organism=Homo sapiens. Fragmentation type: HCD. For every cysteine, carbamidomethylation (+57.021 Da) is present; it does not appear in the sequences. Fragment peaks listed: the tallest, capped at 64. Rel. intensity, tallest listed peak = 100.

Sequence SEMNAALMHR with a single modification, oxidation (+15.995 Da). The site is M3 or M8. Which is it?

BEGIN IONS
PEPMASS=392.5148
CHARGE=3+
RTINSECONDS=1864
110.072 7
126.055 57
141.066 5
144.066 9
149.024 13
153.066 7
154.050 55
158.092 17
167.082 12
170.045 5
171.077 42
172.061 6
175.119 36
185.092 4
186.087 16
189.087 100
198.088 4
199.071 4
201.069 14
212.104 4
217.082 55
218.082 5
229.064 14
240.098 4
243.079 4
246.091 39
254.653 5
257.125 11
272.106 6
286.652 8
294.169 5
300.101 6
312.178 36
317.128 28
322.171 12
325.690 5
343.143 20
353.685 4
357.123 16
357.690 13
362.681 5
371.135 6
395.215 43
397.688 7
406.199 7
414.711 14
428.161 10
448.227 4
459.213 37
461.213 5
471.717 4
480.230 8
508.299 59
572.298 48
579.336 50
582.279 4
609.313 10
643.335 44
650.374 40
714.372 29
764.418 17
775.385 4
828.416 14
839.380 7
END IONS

The residue carrying it is M8: SEMNAALM[+15.9949]HR. Supporting ion data: y3 at 459.213, y4 at 572.298 and y5 at 643.335. Fit: M8, not M3.

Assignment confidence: 99%
Peak assignments: 175.119 = y1, 312.178 = y2, 459.213 = y3, 572.298 = y4, 286.652 = y4(2+), 643.335 = y5, 322.171 = y5(2+), 714.372 = y6, 357.690 = y6(2+), 828.416 = y7, 414.711 = y7(2+), 480.230 = y8(2+), 217.082 = b2, 158.092 = y1-NH3, 294.169 = y2-H2O, 395.215 = y3-CH4SO, 508.299 = y4-CH4SO, 254.653 = y4-CH4SO(2+), 579.336 = y5-CH4SO, 650.374 = y6-CH4SO, 325.690 = y6-CH4SO(2+), 764.418 = y7-CH4SO, 406.199 = y7-NH3(2+), 471.717 = y8-NH3(2+), 199.071 = b2-H2O, 189.087 = a2, 186.087 = int NA, 246.091 = int MN, 257.125 = int NAA, 317.128 = int MNA, 110.072 = H immonium